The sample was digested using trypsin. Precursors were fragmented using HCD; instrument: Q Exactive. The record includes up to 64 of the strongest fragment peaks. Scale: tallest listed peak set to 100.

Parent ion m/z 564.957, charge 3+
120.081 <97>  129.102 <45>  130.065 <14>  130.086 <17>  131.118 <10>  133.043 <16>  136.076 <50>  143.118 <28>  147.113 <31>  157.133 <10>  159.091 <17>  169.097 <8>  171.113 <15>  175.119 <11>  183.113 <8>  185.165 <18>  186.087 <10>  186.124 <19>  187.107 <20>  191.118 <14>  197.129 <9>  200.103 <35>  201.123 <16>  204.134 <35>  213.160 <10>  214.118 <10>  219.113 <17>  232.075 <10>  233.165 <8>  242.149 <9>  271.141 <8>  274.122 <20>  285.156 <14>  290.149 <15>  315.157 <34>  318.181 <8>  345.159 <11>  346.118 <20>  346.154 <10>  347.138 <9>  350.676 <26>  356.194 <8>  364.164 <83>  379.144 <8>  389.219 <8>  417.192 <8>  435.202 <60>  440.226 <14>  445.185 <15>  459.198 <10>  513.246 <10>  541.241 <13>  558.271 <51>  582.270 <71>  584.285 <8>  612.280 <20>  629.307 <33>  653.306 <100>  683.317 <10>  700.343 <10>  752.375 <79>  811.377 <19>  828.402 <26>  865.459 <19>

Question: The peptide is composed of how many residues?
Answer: The peptide is 16 residues long.

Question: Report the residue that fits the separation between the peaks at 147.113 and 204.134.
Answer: The gap is 57.021, which matches glycine (G), residue mass 57.021.

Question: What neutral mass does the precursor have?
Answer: 1691.849 Da, from (m/z − 1.00728) × 3.

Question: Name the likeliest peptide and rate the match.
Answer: LC[Carbamidomethyl]ANVAAQIVAFAC[Carbamidomethyl]GK
Confidence: near certain, 99%

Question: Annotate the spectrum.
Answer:
  147.113 y1
  204.134 y2
  364.164 y3
  435.202 y4
  582.270 y5
  653.306 y6
  752.375 y7
  865.459 y8
  274.122 b2
  345.159 b3
  459.198 b4
  558.271 b5
  629.307 b6
  700.343 b7
  828.402 b8
  129.102 y1-H2O
  130.086 y1-NH3
  186.124 y2-H2O
  187.107 y2-NH3
  346.154 y3-H2O
  347.138 y3-NH3
  417.192 y4-H2O
  541.241 b5-NH3
  612.280 b6-NH3
  683.317 b7-NH3
  811.377 b8-NH3
  143.118 internal VA-CO
  171.113 internal VA
  185.165 internal IV-CO
  186.087 internal AN
  191.118 internal AF-CO
  200.103 internal AQ
  213.160 internal IV
  214.118 internal NV
  219.113 internal AF
  232.075 internal C[Carbamidomethyl]A
  242.149 internal QI
  271.141 internal AAQ
  285.156 internal ANV
  290.149 internal AFA
  318.181 internal VAF
  346.118 internal C[Carbamidomethyl]AN
  356.194 internal ANVA
  379.144 internal FAC[Carbamidomethyl]
  389.219 internal VAFA
  445.185 internal C[Carbamidomethyl]ANV
  120.081 imm F
  133.043 imm C(cam)

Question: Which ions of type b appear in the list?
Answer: b2, b3, b4, b5, b6, b7 and b8.

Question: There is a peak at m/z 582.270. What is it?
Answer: m/z 582.270 represents y5, namely the last 5 residues (FACGK), charge 1+.

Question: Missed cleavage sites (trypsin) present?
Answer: No missed cleavages.